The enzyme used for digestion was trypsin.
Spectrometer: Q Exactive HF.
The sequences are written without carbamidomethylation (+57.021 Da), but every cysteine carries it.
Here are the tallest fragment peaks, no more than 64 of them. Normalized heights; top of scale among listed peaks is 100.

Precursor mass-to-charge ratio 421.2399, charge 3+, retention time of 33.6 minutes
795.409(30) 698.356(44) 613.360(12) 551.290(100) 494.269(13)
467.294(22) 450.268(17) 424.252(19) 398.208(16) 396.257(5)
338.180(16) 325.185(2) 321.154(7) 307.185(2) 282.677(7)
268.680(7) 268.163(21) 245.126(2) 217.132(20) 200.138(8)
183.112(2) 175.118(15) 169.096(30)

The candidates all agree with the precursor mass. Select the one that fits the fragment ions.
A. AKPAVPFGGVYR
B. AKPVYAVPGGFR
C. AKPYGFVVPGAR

A

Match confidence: 0.99
Matched peaks: y1 175.118, y2 338.180, y4 494.269, y5 551.290, y6 698.356, y7 795.409, y7++ 398.208, b2 200.138, b5 467.294, b6++ 282.677, y2-NH3 321.154, b2-NH3 183.112, b5-NH3 450.268, PA internal 169.096, PF-CO internal 217.132, PF internal 245.126, PAV internal 268.163, KPAV internal 396.257